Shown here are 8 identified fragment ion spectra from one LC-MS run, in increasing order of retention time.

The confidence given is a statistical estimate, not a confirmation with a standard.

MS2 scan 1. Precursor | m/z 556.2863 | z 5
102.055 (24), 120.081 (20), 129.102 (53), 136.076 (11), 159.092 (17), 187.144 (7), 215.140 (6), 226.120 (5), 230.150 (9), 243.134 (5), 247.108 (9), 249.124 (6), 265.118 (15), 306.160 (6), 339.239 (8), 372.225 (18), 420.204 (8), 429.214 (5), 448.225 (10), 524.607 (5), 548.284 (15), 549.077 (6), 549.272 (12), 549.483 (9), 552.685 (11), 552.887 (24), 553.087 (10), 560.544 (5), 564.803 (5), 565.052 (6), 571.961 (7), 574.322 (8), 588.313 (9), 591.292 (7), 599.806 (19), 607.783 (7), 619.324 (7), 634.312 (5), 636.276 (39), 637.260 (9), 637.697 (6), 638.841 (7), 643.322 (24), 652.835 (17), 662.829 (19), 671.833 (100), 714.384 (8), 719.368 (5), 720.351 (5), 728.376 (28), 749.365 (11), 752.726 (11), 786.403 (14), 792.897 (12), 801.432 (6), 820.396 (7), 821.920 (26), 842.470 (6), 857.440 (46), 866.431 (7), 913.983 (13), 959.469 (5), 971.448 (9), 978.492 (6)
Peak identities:
m/z 372.225: y3+ +PQK
m/z 599.806: y9++
m/z 643.322: y10++ +S
m/z 429.214: y10+++
m/z 671.833: y11++ +G
m/z 448.225: y11+++
m/z 728.376: y12++ +I
m/z 792.897: y13++ +E
m/z 866.431: y14++ +F
m/z 959.469: y15++ +W
m/z 752.726: y18+++ +PLK
m/z 129.102: y1-H2O+
m/z 591.292: y9-NH3++
m/z 634.312: y10-H2O++
m/z 662.829: y11-H2O++
m/z 719.368: y12-H2O++
m/z 714.384: b6-H2O+
m/z 588.313: b9-H2O++
m/z 652.835: b10-H2O++
m/z 102.055: a1+
m/z 265.118: a2+
m/z 552.685: precursor-H2O^5
m/z 552.887: precursor-NH3^5
m/z 215.140: int EI-CO
m/z 226.120: int PQ
m/z 230.150: int TK
m/z 243.134: int EI
m/z 339.239: int KPL
m/z 801.432: int PLKWFE
m/z 120.081: immonium F
m/z 136.076: immonium Y
m/z 159.092: immonium W
m/z 553.087: precursor-NH3^5 M+1
Interpretation: EYTKPLKWFEIGSCFRYEKPQK
Confidence: fairly confident, 90%
Alternative assignments: n/a
Share of listed intensity explained: 62%
Backbone bonds with an ion: 9 of 21
From protein: Histidine--tRNA ligase (Amuc_1397, B2UKU8)
Position in protein: 96-117
Observed mass: 2776.395 Da
Order taken from the database: E1-K4, P5-K7, C14-K19, P20-K22

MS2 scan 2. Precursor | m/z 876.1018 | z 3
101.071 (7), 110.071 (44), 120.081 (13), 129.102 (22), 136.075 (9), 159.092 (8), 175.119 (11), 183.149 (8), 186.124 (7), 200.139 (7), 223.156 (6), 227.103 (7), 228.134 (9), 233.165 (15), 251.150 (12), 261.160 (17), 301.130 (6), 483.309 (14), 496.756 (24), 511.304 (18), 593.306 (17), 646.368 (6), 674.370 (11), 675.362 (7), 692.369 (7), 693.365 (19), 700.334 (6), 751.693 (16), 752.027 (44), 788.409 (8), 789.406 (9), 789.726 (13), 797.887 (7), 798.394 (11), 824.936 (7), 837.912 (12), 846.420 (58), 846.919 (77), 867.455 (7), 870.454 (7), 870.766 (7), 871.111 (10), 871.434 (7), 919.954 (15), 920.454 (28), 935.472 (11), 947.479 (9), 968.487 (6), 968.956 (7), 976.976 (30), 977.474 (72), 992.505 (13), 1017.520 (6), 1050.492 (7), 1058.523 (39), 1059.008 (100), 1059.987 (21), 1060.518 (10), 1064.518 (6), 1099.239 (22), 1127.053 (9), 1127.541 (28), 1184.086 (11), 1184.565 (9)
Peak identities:
m/z 175.119: y1+ +R
m/z 992.505: y9+
m/z 496.756: y9++
m/z 797.887: y15++
m/z 846.420: y16++ +P
m/z 919.954: y17++ +F
m/z 976.976: y18++ +N
m/z 751.693: y20+++ +HY
m/z 261.160: b2+ +FI
m/z 511.304: b4+ +LH
m/z 674.370: b5+ +Y
m/z 788.409: b6+ +N
m/z 935.472: b7+ +F
m/z 837.912: y16-NH3++
m/z 233.165: a2+
m/z 483.309: a4+
m/z 101.071: immonium Q
m/z 110.071: immonium H
m/z 120.081: immonium F
m/z 136.075: immonium Y
m/z 789.406: b6+ M+1
m/z 798.394: y15++ M+1
m/z 846.919: y16++ M+1
m/z 920.454: y17++ M+1
Interpretation: FILHYNFPPFSVGDTGRFGGQNR
Confidence: fairly confident, 90%
Alternative assignments: n/a
Share of listed intensity explained: 44%
Backbone bonds with an ion: 9 of 22
From protein: Polyribonucleotide nucleotidyltransferase (pnp, B2UNA9)
Position in protein: 377-399
Observed mass: 2625.284 Da
Order taken from the database: F1-I2, P9-D14, T15-N22

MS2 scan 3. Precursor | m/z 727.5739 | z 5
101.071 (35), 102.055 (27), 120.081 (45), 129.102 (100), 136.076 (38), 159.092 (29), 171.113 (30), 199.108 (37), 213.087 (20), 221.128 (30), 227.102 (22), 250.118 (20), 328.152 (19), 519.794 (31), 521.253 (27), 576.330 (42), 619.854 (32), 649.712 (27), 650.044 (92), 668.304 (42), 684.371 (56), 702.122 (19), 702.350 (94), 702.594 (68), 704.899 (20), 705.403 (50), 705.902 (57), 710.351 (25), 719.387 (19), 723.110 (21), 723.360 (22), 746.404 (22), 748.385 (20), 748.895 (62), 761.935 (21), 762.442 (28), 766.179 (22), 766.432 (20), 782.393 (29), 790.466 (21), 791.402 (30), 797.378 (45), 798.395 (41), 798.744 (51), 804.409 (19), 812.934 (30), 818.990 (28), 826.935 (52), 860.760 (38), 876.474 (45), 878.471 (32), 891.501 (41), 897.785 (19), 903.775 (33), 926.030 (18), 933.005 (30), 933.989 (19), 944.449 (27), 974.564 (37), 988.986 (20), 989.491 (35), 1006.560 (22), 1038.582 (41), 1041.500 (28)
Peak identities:
m/z 576.330: y5+
m/z 790.466: y7+ +TL
m/z 1038.582: y9+ +FT
m/z 519.794: y9++
m/z 619.854: y11++ +SI
m/z 684.371: y12++ +E
m/z 748.895: y13++ +E
m/z 812.934: y14++ +Q
m/z 791.402: b14++
m/z 804.409: y14-NH3++
m/z 782.393: b14-H2O++
m/z 101.071: immonium Q
m/z 102.055: immonium E
m/z 120.081: immonium F
m/z 136.076: immonium Y
Interpretation: KIYIAADKSNFNESLSNNQEESIFTTLGKICR
Confidence: fairly confident, 90%
Alternative assignments: n/a
Share of listed intensity explained: 24%
Backbone bonds with an ion: 8 of 31
From protein: DUF7088 domain-containing protein (Amuc_0005, B2UL63)
Position in protein: 214-245
Observed mass: 3632.833 Da
Order taken from the database: K1-S14, L15-N18, S22-I23, F24-T25, T26-L27, G28-R32
Probable co-eluting peptide: TPEWFGVIDSWKKQYPFSYEDRK [z=4] - b2+ 199.108, b3+ 328.152, y5+ 710.351, y6+ 797.378, y7+ 944.449, y8+ 1041.500

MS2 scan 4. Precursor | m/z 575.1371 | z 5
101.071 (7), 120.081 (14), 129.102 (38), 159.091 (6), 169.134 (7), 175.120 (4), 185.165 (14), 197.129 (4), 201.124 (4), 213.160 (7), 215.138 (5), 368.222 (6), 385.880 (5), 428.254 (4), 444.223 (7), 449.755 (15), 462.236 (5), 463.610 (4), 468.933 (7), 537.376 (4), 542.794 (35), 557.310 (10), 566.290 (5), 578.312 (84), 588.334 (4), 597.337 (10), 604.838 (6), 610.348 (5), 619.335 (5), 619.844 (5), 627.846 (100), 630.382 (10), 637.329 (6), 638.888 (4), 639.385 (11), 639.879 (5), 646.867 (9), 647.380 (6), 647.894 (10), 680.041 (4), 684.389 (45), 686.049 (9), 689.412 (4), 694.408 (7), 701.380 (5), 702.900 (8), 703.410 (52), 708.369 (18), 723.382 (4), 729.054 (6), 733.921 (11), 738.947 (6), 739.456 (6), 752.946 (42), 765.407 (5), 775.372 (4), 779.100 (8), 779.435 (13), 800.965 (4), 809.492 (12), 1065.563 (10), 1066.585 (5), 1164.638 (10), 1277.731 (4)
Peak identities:
m/z 175.120: y1+ +R
m/z 368.222: y6++
m/z 449.755: y7++ +Y
m/z 542.794: y8++ +W
m/z 578.312: y9++ +A
m/z 385.880: y9+++
m/z 627.846: y10++ +V
m/z 684.389: y11++ +L
m/z 733.921: y12++ +V
m/z 779.100: y20+++
m/z 213.160: b2+ +LV
m/z 537.376: b5+ +KPV
m/z 639.385: b12++
m/z 703.410: b13++ +Q
m/z 752.946: b14++ +V
m/z 809.492: b15++ +L
m/z 619.335: y10-NH3++
m/z 630.382: b12-H2O++
m/z 694.408: b13-H2O++
m/z 800.965: b15-NH3++
m/z 1164.638: b21-NH3++
m/z 185.165: a2+
m/z 169.134: int PV-CO
m/z 197.129: int PV
m/z 101.071: immonium Q
m/z 159.091: immonium W
m/z 779.435: y20+++ M+1
Interpretation: LVKPVPSDRLATQVLVAWYHAVRPR
Confidence: fairly confident, 90%
Alternative assignments: n/a
Share of listed intensity explained: 66%
Backbone bonds with an ion: 11 of 24
From protein: YcxB-like protein domain-containing protein (Amuc_2047, B2UP86)
Position in protein: 10-34
Observed mass: 2870.649 Da
Order taken from the database: L1-V2, K3-V5, P6-T12, H20-P24

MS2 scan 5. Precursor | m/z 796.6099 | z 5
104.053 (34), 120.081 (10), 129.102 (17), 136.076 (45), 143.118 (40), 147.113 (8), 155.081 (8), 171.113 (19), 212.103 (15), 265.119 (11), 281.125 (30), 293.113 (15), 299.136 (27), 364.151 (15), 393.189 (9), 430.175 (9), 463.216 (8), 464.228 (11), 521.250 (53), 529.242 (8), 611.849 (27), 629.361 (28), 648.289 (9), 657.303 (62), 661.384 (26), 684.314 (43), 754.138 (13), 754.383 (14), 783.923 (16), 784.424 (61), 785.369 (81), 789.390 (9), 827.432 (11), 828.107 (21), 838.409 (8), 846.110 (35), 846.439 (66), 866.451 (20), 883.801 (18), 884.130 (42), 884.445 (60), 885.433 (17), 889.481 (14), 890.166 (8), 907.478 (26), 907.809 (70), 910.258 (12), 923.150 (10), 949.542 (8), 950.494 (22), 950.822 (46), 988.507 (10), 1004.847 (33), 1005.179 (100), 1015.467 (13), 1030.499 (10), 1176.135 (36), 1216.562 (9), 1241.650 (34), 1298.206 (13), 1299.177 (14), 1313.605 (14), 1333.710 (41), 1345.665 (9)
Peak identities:
m/z 393.189: y3+ +MSR
m/z 464.228: y4+ +A
m/z 521.250: y5+ +G
m/z 684.314: y6+ +Y
m/z 785.369: y7+ +T
m/z 884.445: y8+ +V
m/z 1015.467: y9+ +M
m/z 1216.562: y12+ +GGS
m/z 1313.605: y13+ +P
m/z 657.303: y13++
m/z 611.849: b12++
m/z 661.384: b13++ +V
m/z 1176.135: b23++
m/z 784.424: b23+++
m/z 1241.650: b24++ +M
m/z 828.107: b24+++
m/z 1298.206: b25++ +L
m/z 1333.710: b26++ +A
m/z 889.481: b26+++
m/z 648.289: y13-H2O++
m/z 143.118: int AV-CO
m/z 155.081: int PG
m/z 171.113: int AV
m/z 212.103: int PGG
m/z 265.119: int TY
m/z 299.136: int PGGS
m/z 430.175: int PGGSM
m/z 529.242: int PGGSMV
m/z 104.053: immonium M
m/z 136.076: immonium Y
Interpretation: LDGKRPVLASNAVGGESALRLMDMLAPGGSMVTYGAMSR
Confidence: fairly confident, 90%
Alternative assignments: n/a
Share of listed intensity explained: 52%
Backbone bonds with an ion: 14 of 38
From protein: enoyl-[acyl-carrier-protein] reductase (Amuc_1190, B2URD0)
Position in protein: 209-247
Observed mass: 3978.013 Da
Order taken from the database: L1-A12, G14-D23, G28-S30, M37-R39

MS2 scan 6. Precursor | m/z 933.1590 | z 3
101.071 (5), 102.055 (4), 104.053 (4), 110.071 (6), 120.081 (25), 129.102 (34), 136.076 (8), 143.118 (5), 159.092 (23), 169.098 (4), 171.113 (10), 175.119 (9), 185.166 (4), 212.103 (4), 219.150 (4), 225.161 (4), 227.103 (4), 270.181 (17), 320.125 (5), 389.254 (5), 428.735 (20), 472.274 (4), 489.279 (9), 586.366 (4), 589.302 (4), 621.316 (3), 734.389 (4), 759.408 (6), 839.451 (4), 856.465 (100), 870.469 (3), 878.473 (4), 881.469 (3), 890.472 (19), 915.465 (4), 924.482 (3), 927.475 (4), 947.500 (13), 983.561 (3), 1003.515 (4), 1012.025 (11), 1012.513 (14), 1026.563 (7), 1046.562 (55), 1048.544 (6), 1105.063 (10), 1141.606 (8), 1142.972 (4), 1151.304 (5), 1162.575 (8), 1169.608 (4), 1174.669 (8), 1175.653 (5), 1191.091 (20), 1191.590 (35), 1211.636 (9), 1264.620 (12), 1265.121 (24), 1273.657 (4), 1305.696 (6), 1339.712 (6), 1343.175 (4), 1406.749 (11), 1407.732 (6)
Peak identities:
m/z 175.119: y1+ +R
m/z 489.279: y5+
m/z 759.408: y8+ +GNV
m/z 856.465: y9+ +P
m/z 428.735: y9++
m/z 1026.563: y11+ +GI
m/z 1141.606: y12+ +D
m/z 472.274: b5+
m/z 870.469: b9+
m/z 983.561: b10+ +L
m/z 1339.712: b14+
m/z 839.451: y9-NH3+
m/z 1105.063: y22-H2O++
m/z 185.166: a2+
m/z 927.475: precursor-NH3+++
m/z 101.071: immonium Q
m/z 102.055: immonium E
m/z 104.053: immonium M
m/z 159.092: immonium W
Interpretation: LVSTAVQNGLGGLEWMDGIPGNVGGSLR
Confidence: fairly confident, 90%
Alternative assignments: n/a
Share of listed intensity explained: 34%
Backbone bonds with an ion: 10 of 27
From protein: Multifunctional fusion protein (murB, B2UPW2)
Position in protein: 570-597
Observed mass: 2796.455 Da
Order taken from the database: L1-A5, V6-G9, G11-E14, W15-M16, G18-I19, G21-V23, G24-L27
Probable co-eluting peptide: LGVFGDWENPYLTMKPAYEANILR [z=3] - b2+ 171.113, b3+ 270.181, y5+ 586.366, b6+ 589.302, y7+ 878.473, y9+ 1046.562, y11+ 1305.696, y12+ 1406.749

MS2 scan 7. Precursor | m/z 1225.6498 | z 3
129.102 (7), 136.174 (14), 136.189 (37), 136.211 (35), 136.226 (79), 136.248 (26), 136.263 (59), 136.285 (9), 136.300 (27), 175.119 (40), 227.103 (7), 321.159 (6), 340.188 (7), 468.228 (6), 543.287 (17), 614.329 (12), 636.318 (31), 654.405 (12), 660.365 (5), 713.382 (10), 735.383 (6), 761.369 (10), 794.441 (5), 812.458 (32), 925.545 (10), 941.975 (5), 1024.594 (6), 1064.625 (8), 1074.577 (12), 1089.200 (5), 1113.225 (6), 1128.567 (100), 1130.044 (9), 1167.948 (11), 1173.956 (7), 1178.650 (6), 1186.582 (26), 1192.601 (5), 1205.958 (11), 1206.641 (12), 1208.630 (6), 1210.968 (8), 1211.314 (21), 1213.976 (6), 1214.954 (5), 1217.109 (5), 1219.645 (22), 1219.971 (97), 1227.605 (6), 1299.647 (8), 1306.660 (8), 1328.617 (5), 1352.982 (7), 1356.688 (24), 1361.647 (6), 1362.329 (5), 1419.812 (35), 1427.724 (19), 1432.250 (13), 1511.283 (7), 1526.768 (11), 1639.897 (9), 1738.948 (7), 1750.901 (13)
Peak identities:
m/z 175.119: y1+ +R
m/z 654.405: y5+
m/z 1064.625: y9+
m/z 1178.650: y10+ +N
m/z 1419.812: y12+ +QI
m/z 1432.250: y24++
m/z 812.458: b8+
m/z 660.365: b12++
m/z 1128.567: b20++
m/z 1192.601: b21++ +Q
m/z 1511.283: b27++
m/z 1750.901: b31++
m/z 794.441: b8-H2O+
m/z 1219.645: precursor-H2O+++
m/z 1219.971: precursor-NH3+++
Interpretation: ALSAVVRDFFGRSQLSQFMDQINPLAELTHKR
Confidence: fairly confident, 90%
Alternative assignments: n/a
Share of listed intensity explained: 37%
Backbone bonds with an ion: 8 of 31
From protein: DNA-directed RNA polymerase subunit beta (rpoB, B2UQY2)
Position in protein: 431-462
Observed mass: 3673.928 Da
Order taken from the database: A1-D8, F9-R12, S13-D20, P24-E27, L28-K31

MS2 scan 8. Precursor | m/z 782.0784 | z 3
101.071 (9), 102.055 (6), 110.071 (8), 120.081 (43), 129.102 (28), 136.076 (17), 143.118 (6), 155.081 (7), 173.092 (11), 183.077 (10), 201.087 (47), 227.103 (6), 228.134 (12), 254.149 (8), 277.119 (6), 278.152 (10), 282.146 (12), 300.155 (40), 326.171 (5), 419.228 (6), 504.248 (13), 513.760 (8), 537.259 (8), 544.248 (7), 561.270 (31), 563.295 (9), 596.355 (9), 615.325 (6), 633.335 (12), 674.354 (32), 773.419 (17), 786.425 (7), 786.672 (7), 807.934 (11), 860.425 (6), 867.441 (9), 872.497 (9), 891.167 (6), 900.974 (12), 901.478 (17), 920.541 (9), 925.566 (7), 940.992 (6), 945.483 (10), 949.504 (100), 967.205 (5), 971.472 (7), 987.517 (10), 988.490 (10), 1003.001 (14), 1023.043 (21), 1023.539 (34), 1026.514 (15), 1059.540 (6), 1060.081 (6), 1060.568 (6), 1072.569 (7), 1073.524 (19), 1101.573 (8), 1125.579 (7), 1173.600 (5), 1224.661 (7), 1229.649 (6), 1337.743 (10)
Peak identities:
m/z 278.152: y2+ +MK
m/z 504.248: y4+ +PE
m/z 561.270: y5+ +G
m/z 674.354: y6+ +L
m/z 773.419: y7+ +V
m/z 872.497: y8+ +V
m/z 987.517: y9+ +D
m/z 807.934: y15++
m/z 900.974: y16++ +W
m/z 949.504: y17++ +P
m/z 1023.043: y18++ +F
m/z 1072.569: y19++ +V
m/z 201.087: b2+ +EA
m/z 300.155: b3+ +V
m/z 129.102: y1-H2O+
m/z 544.248: y5-NH3+
m/z 940.992: y17-NH3++
m/z 183.077: b2-H2O+
m/z 282.146: b3-H2O+
m/z 1073.524: b9-NH3+
m/z 537.259: b9-NH3++
m/z 102.055: a1+
m/z 173.092: a2+
m/z 155.081: int PG
m/z 227.103: int PE
m/z 120.081: immonium F
m/z 901.478: y16++ M+1
m/z 1023.539: y18++ M+1
Interpretation: EAVFPWGRFPGIDVVLGPEMK
Confidence: confident, 99%
Alternative assignments: n/a
Share of listed intensity explained: 66%
Backbone bonds with an ion: 12 of 20
From protein: Carbamoyl phosphate synthase large chain (carB, B2URJ1)
Position in protein: 883-903
Observed mass: 2343.213 Da
Order taken from the database: E1-A2, G7-I12, P18-E19, M20-K21

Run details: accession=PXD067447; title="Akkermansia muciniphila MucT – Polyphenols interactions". The sample was prepared from Akkermansia muciniphila ATCC BAA-835. Conditions of this sample: strain: MucT (ATCC BAA-835); material: cells; medium: basal medium; treatment: vehicle control; time: 12 h. For digestion, trypsin was used. Recorded with HCD fragmentation (instrument: Orbitrap Exploris 480).